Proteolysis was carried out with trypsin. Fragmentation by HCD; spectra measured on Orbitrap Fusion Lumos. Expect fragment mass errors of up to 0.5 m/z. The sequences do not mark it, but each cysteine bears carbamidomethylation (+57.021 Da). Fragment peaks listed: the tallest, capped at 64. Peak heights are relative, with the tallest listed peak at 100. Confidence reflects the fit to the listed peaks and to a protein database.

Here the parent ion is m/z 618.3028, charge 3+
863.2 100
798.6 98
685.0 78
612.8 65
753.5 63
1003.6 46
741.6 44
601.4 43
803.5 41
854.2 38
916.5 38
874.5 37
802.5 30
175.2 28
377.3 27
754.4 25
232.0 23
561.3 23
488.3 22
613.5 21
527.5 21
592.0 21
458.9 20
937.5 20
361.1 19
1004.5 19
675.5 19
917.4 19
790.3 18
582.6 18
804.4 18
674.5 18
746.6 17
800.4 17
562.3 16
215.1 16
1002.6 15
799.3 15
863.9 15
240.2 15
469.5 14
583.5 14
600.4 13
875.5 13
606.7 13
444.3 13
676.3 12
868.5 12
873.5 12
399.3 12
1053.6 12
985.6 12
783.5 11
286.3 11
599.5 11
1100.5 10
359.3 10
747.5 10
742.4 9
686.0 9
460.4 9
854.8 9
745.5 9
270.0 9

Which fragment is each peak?
175.2 → y1+
359.3 → y3+
377.3 → y6++
458.9 → y7++
460.4 → b8-H2O++
469.5 → b8++
488.3 → y4+
527.5 → y8++
592.0 → y9++
674.5 → b11-H2O++
685.0 → y11++
741.6 → y12++
753.5 → y6+
754.4 → y6+ isotope
783.5 → b13++
798.6 → y13++
800.4 → b7+
863.2 → y14++
916.5 → y7+
917.4 → y7+ isotope
937.5 → b8+
1053.6 → y8+
1100.5 → b9+

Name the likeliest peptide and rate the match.
KENLGEEHYHQEALR
Match probability: 99%
Close rivals: -

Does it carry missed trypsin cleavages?
Cleavage was missed after K1, for a total of 1.

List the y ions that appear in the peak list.
y1, y3, y4, y6, y7, y8, y9, y11, y12, y13 and y14.

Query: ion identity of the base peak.
m/z 863.2 is y14++: the last 14 residues (ENLGEEHYHQEALR), charge 2+.

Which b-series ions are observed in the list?
b7, b8, b9 and b13.